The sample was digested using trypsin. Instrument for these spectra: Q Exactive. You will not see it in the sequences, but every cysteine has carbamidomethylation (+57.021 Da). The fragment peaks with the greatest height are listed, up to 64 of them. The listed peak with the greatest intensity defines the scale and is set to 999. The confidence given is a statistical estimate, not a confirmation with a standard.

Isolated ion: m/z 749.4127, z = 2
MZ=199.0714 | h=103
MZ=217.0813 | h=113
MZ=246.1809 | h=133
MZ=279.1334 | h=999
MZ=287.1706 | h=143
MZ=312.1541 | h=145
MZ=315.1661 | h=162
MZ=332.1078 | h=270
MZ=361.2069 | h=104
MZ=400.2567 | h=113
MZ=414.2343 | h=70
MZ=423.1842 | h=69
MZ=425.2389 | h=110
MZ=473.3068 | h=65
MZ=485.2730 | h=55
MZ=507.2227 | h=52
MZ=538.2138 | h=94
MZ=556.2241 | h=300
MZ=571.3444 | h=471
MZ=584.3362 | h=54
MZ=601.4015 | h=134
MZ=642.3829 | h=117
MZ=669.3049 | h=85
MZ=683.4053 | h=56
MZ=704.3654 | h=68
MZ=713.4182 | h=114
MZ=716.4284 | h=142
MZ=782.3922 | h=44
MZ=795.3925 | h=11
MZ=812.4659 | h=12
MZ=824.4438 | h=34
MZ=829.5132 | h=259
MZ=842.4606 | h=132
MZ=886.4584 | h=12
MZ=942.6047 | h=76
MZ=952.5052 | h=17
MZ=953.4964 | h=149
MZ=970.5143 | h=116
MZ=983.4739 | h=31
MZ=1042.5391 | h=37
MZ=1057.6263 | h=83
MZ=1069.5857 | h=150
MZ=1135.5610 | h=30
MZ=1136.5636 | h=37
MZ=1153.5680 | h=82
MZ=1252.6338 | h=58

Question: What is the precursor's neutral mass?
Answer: First m/z − 1.00728, then × 2: 1496.811 Da.

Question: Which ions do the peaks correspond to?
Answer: y2 +VK 246.18 | y4 +QV 473.31 | y5 +K 601.40 | y6 +D 716.43 | y7 +L 829.51 | y8 +I 942.60 | y9 +D 1057.63 | b3 +(pyro)-QLS 312.15 | b5 +ED 556.22 | b6 +I 669.30 | b7 +L 782.39 | b10 +DKQ 1153.57 | b11 +V 1252.63 | b4-H2O 423.18 | b5-H2O 538.21 | b10-H2O 1135.56 | int(SED) 332.11 | int(LDKQ) 485.27 | b10-H2O iso1 1136.56

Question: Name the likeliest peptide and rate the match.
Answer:
- (pyro)-QLSEDILDKQVVK (prob. 99%)

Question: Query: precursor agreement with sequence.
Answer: Using the theoretical m/z of 749.4116, one obtains an error of +1.5 ppm.